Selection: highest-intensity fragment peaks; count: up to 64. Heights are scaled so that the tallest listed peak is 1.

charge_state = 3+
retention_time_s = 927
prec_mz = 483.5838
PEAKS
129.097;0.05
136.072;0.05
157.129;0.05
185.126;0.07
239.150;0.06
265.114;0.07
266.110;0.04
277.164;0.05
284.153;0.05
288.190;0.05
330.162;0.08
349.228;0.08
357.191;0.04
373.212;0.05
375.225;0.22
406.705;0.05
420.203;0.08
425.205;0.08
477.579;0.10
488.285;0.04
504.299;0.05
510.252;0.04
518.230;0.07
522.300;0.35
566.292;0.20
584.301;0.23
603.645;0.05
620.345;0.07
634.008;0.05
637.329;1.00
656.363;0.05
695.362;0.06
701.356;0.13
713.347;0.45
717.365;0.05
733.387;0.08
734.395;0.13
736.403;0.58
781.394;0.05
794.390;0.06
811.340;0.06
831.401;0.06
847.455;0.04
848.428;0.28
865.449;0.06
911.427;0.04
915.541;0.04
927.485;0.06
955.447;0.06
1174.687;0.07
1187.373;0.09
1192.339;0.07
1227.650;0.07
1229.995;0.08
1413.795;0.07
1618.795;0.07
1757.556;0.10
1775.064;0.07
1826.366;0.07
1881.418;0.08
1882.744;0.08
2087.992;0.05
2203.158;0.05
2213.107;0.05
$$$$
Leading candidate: KEGPATEVDFSLR (prob. 90%)
Mods: none
Monoisotopic mass: 1447.7307 Da
Precursor error: -0.8 ppm
Matched intensity: 57%
Cleavages seen: 5 of 12
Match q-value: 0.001
Taxon: Homo sapiens
Stretches of unproven order: K1-T6, S11-R13
Marked peaks:
- y3, 375.23
- y4, 522.30
- y5, 637.33
- y6, 736.40
- y7, 865.45
- b6, 584.30
- b7, 713.35
- b7++, 357.19
- b8++, 406.71
- y4-H2O, 504.30
- y7-H2O, 847.46
- y7-NH3, 848.43
- y9-H2O++, 510.25
- b6-H2O, 566.29
- b6-NH3++, 284.15
- b7-H2O, 695.36
- b8-H2O, 794.39
- prec-H2O+++, 477.58
- int TEV, 330.16

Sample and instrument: Sampled organism(s): Homo sapiens. The sample: run type: fraction series; strain: IHW09093; material: HLA-homozygous B lymphoblastoid cells; medium: RPMI with 15% fetal bovine serum and sodium pyruvate; extract: HLA-DQ-bound peptides (SPVL3 antibody affinity eluate); fraction: RP-HPLC fraction 20. No protease was used to prepare these peptides. Acquired on TripleTOF 5600.